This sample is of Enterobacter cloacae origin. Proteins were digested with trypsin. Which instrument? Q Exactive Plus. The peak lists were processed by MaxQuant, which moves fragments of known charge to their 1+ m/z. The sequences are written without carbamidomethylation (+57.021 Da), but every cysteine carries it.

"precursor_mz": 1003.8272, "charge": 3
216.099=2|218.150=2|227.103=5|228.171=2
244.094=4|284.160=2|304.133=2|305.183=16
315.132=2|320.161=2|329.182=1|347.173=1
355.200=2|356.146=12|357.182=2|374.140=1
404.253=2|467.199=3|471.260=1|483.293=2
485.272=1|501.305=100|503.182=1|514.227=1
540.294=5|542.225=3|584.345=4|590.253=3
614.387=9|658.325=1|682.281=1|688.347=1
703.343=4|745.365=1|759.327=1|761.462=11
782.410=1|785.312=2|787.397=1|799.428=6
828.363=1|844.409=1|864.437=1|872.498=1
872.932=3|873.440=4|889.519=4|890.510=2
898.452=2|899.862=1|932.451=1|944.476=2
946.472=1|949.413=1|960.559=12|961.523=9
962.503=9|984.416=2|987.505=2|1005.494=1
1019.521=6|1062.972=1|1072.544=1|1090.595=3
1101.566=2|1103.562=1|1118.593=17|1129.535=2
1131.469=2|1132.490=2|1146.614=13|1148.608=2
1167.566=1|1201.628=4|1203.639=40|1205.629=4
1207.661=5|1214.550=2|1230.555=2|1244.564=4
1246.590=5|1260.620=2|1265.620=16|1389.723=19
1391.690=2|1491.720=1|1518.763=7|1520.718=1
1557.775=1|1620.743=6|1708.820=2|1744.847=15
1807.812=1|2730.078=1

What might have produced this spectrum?
1. VKNELSQYGVM(ox)PEEWGGEAQFIPVSAK (very high)

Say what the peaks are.
216.099: int SQ | 218.150: y2 | 227.103: int PE | 228.171: b2 | 244.094: int NE | 284.160: b5-NH3(2+) | 304.133: int GVM(ox) | 305.183: y3 | 315.132: int GGEA | 320.161: int YGV | 329.182: int LSQ | 347.173: int AQF | 355.200: int PVSA | 356.146: int PEE | 374.140: int M(ox)PE | 404.253: y4 | 467.199: int YGVM(ox) | 471.260: b4 | 483.293: y5-H2O | 485.272: int KNEL | 501.305: y5 | 503.182: int M(ox)PEE | 542.225: int PEEW | 584.345: b5 | 614.387: y6 | 761.462: y7 | 782.410: b7-NH3 | 799.428: b7 | 872.498: y8-NH3 | 872.932: y16(2+) | 873.440: y16(2+) isotope | 889.519: y8 | 932.451: b16(2+) | 944.476: b8-H2O | 960.559: y9 | 962.503: b8 | 1019.521: b9 | 1090.595: a10 | 1101.566: b10-NH3 | 1118.593: b10 | 1146.614: y11 | 1201.628: b11-CH4SO | 1203.639: y12 | 1246.590: b22-NH3(2+) | 1265.620: b11 | 1389.723: y13 | 1491.720: b13 | 1518.763: y14 | 1620.743: b14 | 1744.847: y16

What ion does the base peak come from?
m/z 501.305 is due to y5, that is, the last 5 residues (PVSAK), charge 1+.